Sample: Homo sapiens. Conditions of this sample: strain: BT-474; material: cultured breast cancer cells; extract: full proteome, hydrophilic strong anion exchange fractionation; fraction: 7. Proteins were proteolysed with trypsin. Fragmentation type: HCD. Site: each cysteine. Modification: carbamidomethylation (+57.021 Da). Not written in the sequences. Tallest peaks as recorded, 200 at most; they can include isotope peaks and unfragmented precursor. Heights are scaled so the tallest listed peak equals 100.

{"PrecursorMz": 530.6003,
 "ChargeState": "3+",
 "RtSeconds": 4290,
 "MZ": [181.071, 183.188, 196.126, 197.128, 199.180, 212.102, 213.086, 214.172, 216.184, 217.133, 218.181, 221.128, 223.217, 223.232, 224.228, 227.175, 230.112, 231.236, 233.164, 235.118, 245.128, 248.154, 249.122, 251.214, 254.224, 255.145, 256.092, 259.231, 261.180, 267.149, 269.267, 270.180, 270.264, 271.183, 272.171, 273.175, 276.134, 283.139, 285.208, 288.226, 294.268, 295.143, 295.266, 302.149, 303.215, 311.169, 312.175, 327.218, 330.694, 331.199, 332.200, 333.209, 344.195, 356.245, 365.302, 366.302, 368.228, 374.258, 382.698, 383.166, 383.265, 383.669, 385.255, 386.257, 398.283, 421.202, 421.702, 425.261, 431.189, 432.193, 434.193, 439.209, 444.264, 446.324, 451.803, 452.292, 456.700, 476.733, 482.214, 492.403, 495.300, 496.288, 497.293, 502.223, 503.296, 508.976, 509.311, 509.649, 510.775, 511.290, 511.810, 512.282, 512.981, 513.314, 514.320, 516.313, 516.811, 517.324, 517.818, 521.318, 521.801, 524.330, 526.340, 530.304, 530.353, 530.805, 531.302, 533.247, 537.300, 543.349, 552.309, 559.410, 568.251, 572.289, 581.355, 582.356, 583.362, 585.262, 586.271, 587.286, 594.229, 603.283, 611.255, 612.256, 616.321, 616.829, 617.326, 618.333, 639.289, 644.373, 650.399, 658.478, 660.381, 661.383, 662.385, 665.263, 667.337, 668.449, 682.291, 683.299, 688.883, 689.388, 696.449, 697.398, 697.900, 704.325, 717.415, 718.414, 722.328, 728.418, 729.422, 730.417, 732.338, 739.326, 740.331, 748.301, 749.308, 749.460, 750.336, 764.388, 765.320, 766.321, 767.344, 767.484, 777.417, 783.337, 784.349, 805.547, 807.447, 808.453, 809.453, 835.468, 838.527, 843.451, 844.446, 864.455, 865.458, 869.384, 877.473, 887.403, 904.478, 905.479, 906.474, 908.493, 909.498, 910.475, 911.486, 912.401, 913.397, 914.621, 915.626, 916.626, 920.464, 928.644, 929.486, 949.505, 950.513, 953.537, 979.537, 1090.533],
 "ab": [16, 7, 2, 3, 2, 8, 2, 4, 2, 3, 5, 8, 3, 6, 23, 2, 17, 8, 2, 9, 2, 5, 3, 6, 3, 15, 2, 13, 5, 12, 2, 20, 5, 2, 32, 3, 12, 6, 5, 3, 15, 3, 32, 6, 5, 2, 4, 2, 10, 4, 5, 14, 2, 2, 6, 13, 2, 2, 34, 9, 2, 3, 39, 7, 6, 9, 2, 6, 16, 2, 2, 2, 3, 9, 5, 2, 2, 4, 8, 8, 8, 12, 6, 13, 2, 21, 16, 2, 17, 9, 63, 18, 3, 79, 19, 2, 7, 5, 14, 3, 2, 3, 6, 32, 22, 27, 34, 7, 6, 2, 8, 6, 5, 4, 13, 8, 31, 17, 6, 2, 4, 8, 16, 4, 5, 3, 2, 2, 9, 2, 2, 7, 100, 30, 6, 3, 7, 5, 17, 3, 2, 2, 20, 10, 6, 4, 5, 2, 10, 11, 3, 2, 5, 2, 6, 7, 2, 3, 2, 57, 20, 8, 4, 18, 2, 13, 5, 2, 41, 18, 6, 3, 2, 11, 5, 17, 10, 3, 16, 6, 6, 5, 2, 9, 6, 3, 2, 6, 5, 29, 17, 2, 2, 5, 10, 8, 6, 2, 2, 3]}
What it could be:
#1 (carb)-HPGFEATFFQLPR (99%)
Modifications: carbamylation on the N-terminus
Calculated mass: 1588.7787 Da
Precursor error: +0.3 ppm
Matched intensity: 32%
Backbone bonds with an ion: 9 of 12
Protein's organism: Homo sapiens
Observed mass: 1588.779 Da
Order not shown by the fragments: P2-F4, P12-R13
Labelled peaks: 660.381 = y5 | 513.314 = y4 | 807.447 = y6 | 385.255 = y3 | 272.171 = y2 | 661.383 = y5+i | 765.320 = b7-H2O | 514.320 = y4+i | 808.453 = y6+i | 682.291 = b6 | 181.071 = b1 | 431.189 = int. PGFE | 611.255 = b5 | 255.145 = y2-NH3 | 783.337 = b7 | 496.288 = y4-NH3 | 330.694 = y5^2 | 908.493 = y7 | 383.166 = b7-H2O^2 | 482.214 = b4 | 495.300 = y4-H2O | 766.321 = b7-H2O+i | 386.257 = y3+i | 909.498 = y7+i | 809.453 = y6+2i | 912.401 = b8-H2O | 662.385 = y5+2i | 497.293 = y4-NH3+i | 302.149 = int. PGF | 913.397 = b8-H2O+i | 612.256 = b5+i | 331.199 = y5^2+i | 683.299 = b6+i | 383.669 = b7-H2O^2+i | 273.175 = y2+i | 432.193 = int. PGFE+i | 456.700 = b8-H2O^2 | 368.228 = y3-NH3 | 979.537 = y8